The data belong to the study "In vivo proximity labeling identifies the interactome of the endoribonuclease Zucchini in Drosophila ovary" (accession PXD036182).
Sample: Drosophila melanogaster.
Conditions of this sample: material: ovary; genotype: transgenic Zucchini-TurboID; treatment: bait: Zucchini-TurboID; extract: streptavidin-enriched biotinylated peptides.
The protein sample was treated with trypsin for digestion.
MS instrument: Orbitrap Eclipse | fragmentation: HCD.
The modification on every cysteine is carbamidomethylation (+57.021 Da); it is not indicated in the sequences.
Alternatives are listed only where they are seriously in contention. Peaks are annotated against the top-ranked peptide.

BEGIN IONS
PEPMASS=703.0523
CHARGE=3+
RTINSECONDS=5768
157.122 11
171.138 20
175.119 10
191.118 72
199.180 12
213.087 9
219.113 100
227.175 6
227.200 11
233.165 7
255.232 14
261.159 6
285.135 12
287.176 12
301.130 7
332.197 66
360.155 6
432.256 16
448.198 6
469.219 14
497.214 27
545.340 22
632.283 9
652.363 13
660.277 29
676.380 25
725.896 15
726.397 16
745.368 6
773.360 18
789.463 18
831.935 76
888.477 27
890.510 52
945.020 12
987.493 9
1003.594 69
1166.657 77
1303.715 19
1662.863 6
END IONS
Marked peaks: 175.119: y1; 432.256: y4; 545.340: y5; 676.380: y6; 789.463: y7; 890.510: y8; 1003.594: y9; 1166.657: y10; 1303.715: y11; 652.363: y11²⁺; 725.896: y12²⁺; 1662.863: y14; 831.935: y14²⁺; 888.477: y15²⁺; 945.020: y16²⁺; 219.113: b2; 332.197: b3; 191.118: a2; 199.180: int(LL-CO); 213.087: int(PD); 227.175: int(LL); 233.165: int(FL-CO); 261.159: int(FL); 285.135: int(FH); 301.130: int(HY); 360.155: int(PDF); 448.198: int(FHY); 497.214: int(PDFH); 660.277: int(PDFHY); 773.360: int(PDFHYI); 726.397: y12²⁺ M+1
Ranked matches:
- AFLLPDFHYITLMISGIR (99%)
PTMs: none
Elemental formula: C101H155N23O24S
Calculated monoisotopic mass: 2106.1336 Da
Precursor error: +0.7 ppm
Explained intensity: 89%
Bonds covered: 13 of 17
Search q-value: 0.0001
Organism: Drosophila melanogaster
Precursor neutral mass: 2106.135 Da
Stretches of unproven order: A1-F2, P5-D6, S15-I17